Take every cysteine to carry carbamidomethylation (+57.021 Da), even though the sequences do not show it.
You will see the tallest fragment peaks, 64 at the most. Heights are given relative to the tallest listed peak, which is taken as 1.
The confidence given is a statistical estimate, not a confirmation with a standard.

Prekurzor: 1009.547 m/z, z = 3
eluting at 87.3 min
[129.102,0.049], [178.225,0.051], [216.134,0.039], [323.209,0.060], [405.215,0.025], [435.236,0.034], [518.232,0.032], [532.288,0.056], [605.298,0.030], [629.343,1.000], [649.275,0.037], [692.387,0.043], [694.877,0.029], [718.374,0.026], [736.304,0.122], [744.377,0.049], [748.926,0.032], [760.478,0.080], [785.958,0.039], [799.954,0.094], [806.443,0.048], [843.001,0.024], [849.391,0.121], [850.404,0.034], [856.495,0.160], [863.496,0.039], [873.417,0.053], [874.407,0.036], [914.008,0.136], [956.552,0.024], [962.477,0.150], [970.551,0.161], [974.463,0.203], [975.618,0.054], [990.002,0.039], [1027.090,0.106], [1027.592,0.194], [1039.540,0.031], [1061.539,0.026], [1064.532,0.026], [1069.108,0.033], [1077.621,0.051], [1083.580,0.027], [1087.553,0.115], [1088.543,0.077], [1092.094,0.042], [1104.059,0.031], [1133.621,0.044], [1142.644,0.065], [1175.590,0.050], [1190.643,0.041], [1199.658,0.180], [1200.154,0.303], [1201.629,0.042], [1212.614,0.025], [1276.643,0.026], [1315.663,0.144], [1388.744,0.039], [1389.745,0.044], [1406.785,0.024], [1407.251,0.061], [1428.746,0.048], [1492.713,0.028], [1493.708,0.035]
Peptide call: SKPPKPQVLPDSGGPLIDLLTEDPPPYR - 0.90
Modifications: none
Share of listed intensity explained: 67%
Bonds covered: 13 of 27
Protein match: M.musculus p12 GAG gene homologue (Q61590)
Location: 9-36
Organism: Mus musculus
Measured neutral mass: 3025.619 Da
Order taken from the database: S1-K2, P3-L9, P10-G14, P15-L16, P26-R28
Ions assigned:
  216.13 b2
  323.21 internal KPP
  435.24 y3
  532.29 y4
  629.34 y5
  694.88 b14²⁺
  744.38 y6
  799.95 b16²⁺
  856.50 b17²⁺
  873.42 y7
  914.01 b18²⁺
  970.55 b19²⁺
  974.46 y8
  975.62 b9
  1027.09 b20²⁺
  1027.59 b20²⁺+i
  1069.11 b21-NH3²⁺
  1077.62 b21²⁺
  1087.55 y9
  1133.62 b22-NH3²⁺
  1190.64 b23-H2O²⁺
  1199.66 b23²⁺
  1200.15 b23²⁺+i
  1315.66 y11
  1388.74 b14
  1389.75 b14+i
  1428.75 y12

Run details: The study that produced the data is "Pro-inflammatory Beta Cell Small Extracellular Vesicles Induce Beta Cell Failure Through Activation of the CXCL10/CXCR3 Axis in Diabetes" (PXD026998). Taxon: Mus musculus. Proteins were subjected to digestion with trypsin. Instrument = Orbitrap Fusion Lumos; fragmentation = HCD.